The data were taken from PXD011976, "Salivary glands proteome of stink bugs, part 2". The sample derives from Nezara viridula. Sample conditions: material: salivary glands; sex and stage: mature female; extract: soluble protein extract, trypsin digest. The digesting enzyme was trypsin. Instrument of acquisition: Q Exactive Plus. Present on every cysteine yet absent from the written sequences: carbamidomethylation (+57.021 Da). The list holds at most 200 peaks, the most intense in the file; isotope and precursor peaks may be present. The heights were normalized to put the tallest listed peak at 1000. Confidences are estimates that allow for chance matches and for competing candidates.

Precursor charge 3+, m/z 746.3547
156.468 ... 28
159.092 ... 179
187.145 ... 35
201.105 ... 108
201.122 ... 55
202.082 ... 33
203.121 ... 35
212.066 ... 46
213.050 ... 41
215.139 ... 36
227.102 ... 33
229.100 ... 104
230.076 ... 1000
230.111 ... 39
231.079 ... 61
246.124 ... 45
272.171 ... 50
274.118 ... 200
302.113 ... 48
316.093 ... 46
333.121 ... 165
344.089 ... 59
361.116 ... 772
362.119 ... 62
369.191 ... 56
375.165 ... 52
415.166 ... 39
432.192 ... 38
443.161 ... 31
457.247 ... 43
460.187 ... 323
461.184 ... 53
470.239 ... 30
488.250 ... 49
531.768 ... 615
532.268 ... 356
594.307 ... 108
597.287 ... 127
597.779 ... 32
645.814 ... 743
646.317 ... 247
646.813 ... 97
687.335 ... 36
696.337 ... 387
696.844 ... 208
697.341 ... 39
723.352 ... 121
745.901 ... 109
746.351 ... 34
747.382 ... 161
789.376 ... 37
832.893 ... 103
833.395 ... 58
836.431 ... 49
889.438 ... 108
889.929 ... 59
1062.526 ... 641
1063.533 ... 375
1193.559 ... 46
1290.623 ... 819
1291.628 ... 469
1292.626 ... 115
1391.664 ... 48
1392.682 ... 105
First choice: DNMVISWTPMPEIEHNAPR [99%]
Mods: none | Elemental formula: C97H149N27O30S2 | Calculated monoisotopic mass: 2236.0405 Da | Intensity explained: 91% | Backbone bonds with an ion: 14 of 18 | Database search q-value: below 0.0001 | Species: Nezara viridula | Neutral mass: 2236.042 Da | Order not fixed by the main ion series: D1-N2, P11-E12, N16-A17, P18-R19
Explained peaks: y2 +PR 272.171; y4 +NA 457.247; y5 +H 594.307; y6 +E 723.352; y7 +I 836.431; y9 +PE 1062.526; y9^2 531.768; y10 +M 1193.559; y10^2 597.287; y11 +P 1290.623; y11^2 645.814; y12 +T 1391.664; y12^2 696.337; y13^2 +W 789.376; y14^2 +S 832.893; y15^2 +I 889.438; b2 +DN 230.076; b3 +M 361.116; b4 +V 460.187; y12-18^2 687.335; b2-18 212.066; b2-17 213.050; b3-17 344.089; b4-17 443.161; a2 202.082; a3 333.121; a4 432.192; prec^3 746.351; internal-PM-28 201.105; internal-IS 201.122; internal-PE 227.102; internal-PM 229.100; internal-SW-28 246.124; internal-SW 274.118; internal-SWT 375.165; internal-ISWT 488.250; imm. W 159.092; b2 13C 231.079; b3 13C 362.119; y9^2 13C 532.268; y11^2 13C 646.317; y11^2 13C2 646.813; y12^2 13C 696.844; y12^2 13C2 697.341; y14^2 13C 833.395; y9 13C 1063.533; y11 13C 1291.628; y11 13C2 1292.626